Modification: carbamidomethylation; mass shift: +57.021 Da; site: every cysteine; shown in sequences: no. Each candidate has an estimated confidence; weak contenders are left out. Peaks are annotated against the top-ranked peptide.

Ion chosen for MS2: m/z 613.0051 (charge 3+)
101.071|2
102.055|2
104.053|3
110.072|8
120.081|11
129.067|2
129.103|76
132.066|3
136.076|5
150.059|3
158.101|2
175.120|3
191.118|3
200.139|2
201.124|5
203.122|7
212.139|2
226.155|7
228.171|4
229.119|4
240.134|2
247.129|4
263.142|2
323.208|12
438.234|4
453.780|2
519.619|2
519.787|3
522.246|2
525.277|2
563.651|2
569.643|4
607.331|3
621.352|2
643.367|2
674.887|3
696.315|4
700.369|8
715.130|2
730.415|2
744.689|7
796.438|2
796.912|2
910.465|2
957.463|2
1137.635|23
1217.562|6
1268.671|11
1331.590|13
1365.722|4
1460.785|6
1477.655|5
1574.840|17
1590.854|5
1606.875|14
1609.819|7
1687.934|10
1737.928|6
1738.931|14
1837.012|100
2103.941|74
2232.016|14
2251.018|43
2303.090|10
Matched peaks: 150.059 is y1 +M; 263.142 is y2 +L; 700.369 is y6; 1609.819 is y16; 1737.928 is y17 +K; 228.171 is b2 +VK; 1137.635 is b12; 730.415 is b15++ +PPK; 1574.840 is b16 +D; 1687.934 is b17 +L; 796.912 is y16-NH3++; 607.331 is parent-NH3+++; 101.071 is immonium Q; 102.055 is immonium E; 104.053 is immonium M
First choice: VKEQKGKGPGGAPPKDLM (90%)
Calculated mass: 1835.9928 Da | Precursor mass error: +0.4 ppm | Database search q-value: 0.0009 | From protein: Gastrokine-1 (Gkn1, Q9CR36) | Protein positions: 101-118 | Taxon: Mus musculus | Residues the ladder does not order: E3-A12, P13-K15

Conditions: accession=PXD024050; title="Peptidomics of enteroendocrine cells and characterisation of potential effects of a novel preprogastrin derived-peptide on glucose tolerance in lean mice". The sample was taken from Mus musculus. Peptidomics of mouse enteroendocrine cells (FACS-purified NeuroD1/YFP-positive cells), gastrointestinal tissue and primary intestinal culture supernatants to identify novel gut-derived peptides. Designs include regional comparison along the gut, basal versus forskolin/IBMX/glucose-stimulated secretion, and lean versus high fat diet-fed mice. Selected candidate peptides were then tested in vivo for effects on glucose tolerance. Which protease was used? None; the peptides were measured undigested. Data were collected on Q Exactive.